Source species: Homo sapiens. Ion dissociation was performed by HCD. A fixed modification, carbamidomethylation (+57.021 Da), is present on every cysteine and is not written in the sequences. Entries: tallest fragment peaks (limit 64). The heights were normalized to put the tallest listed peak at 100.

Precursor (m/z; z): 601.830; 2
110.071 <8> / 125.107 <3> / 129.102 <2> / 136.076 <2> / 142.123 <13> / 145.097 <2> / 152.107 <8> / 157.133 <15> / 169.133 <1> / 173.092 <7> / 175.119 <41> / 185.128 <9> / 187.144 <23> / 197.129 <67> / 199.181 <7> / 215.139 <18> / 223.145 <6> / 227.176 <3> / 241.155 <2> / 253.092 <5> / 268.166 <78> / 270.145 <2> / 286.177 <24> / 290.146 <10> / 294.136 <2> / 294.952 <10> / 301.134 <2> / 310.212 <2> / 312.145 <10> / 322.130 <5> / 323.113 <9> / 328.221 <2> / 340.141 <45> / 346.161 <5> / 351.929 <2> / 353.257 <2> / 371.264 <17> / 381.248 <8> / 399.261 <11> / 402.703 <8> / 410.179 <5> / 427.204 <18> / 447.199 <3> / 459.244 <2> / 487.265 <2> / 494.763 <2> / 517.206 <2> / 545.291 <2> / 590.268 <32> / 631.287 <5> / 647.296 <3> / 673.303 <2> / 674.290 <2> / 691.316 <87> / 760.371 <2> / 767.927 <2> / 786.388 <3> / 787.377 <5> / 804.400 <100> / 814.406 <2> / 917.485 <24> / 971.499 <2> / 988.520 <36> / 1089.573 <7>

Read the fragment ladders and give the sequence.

Converting the precursor at m/z 601.830 (2+) to neutral mass gives 1201.645 Da.

y ions in order from the C-terminus, measured from water plus a proton (19.018):
y1 175.119: +156.101 = R
y2 290.146: +115.027 = D
y3 427.204: +137.058 = H
y4 590.268: +163.064 = Y
y5 691.316: +101.048 = T
y6 804.400: +113.084 = L/I
y7 917.485: +113.085 = L/I
y8 988.520: +71.035 = A
y9 1089.573: +101.053 = T
Interval from the last y ion to the full peptide (MH+): 113.08 = L/I

b ladder from the N-terminus, baseline proton = 1.007:
b2 215.139: +214.132 = a gap that fits L/I + T (order open)
b3 286.177: +71.038 = A
b4 399.261: +113.084 = L/I

Matched peptide: LTAIITYHDR. Calculated mass: 1201.646 Da. The ladders do not distinguish L from I.

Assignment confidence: very high, 99%
Marked peaks: y_6 = 804.400; y_5 = 691.316; b_3-18 = 268.166; b_2-18 = 197.129; y_1 = 175.119; y_8 = 988.520; y_4 = 590.268; y_7 = 917.485; b_3 = 286.177; a_2 = 187.144; b_2 = 215.139; y_3 = 427.204; a_4 = 371.264; AI-28 internal = 157.133; b_4 = 399.261; y_2 = 290.146; AI internal = 185.128; b_4-18 = 381.248; y_6^2+ = 402.703; immonium H = 110.071; TA internal = 173.092; II-28 internal = 199.181; y_9 = 1089.573; y_6-17 = 787.377; y_5^2+ = 346.161; y_3-17 = 410.179; HD internal = 253.092; II internal = 227.176; y_6-18 = 786.388; y_9^2+ = 545.291; y_7^2+ = 459.244; TA-28 internal = 145.097; immonium Y = 136.076; TYHD internal = 517.206; y_5-17 = 674.290; y_8^2+ = 494.763; IIT-18 internal = 310.212; y_8-17 = 971.499; y_5-18 = 673.303; IIT internal = 328.221